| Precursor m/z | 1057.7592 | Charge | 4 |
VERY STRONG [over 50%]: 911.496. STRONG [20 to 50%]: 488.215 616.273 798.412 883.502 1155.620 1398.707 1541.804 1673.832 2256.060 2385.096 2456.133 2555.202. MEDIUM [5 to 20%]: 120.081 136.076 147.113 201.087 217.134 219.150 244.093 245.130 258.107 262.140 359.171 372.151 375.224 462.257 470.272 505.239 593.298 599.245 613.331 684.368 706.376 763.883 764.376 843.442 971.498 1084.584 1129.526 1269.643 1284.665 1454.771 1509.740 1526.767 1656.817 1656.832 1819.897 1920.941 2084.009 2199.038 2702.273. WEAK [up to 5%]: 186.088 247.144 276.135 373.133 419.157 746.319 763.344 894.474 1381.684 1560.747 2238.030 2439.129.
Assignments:
| m/z | ion |
|---|---|
| 911.496 | b8 |
| 2456.133 | y22 |
| 1398.707 | b12 |
| 798.412 | b7 |
| 883.502 | a8 |
| 2555.202 | y23 |
| 1155.620 | b10 |
| 1673.832 | b14 |
| 2256.060 | y20 |
| 488.215 | int. PFNE |
| 2385.096 | y21 |
| 616.273 | int. PFNEQ |
| 1541.804 | y14 |
| 359.171 | int. PFN |
| 2702.273 | y24 |
| 462.257 | y4 |
| 120.081 | imm. F |
| 1656.817 | b14-NH3 |
| 2084.009 | y18 |
| 593.298 | y5 |
| 843.442 | y7 |
| 1920.941 | y17 |
| 136.076 | imm. Y |
| 262.140 | y2 |
| 684.368 | b6 |
| 706.376 | y6 |
| 217.134 | int. PF-CO |
| 1284.665 | y11 |
| 1656.832 | y15 |
| 244.093 | int. NE |
| 613.331 | b5 |
| 1084.584 | y9 |
| 1509.740 | b13-NH3 |
| 372.151 | int. NEQ |
| 470.272 | b4 |
| 245.130 | int. PF |
| 1526.767 | b13 |
| 1819.897 | y16 |
| 1454.771 | y13 |
| 219.150 | int. FV-CO |
| 147.113 | y1 |
| 375.224 | y3 |
| 763.883 | b13^2+ |
| 2199.038 | y19 |
| 258.107 | int. EQ |
| 971.498 | y8 |
| 201.087 | int. AE |
| 247.144 | int. FV |
| 2238.030 | y20-H2O |
| 1381.684 | b12-NH3 |
| 276.135 | int. QF |
| 894.474 | b8-NH3 |
| 186.088 | int. AN |
| 763.344 | int. PFNEQF |
Possible identities: {"RALEE[+14.0157]ANLPFNEQFVAEGDYTYDSGLEALQHLMSLDK": 0.80}

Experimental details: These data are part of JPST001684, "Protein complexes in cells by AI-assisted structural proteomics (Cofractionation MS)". Species sampled: Bacillus subtilis subsp. subtilis str. 168. The study maps protein–protein interactions in Bacillus subtilis by combining in-cell crosslinking MS, co-fractionation MS and AlphaFold-Multimer structure prediction. In this co-fractionation dataset, lysates of cells crosslinked in vivo with DSSO and of untreated cells (three replicates each) were separated by size exclusion chromatography and fractions analysed by label-free LC-MS/MS to compare co-elution profiles. The sample: strain: 168. For digestion, trypsin was used. Recorded on Q Exactive.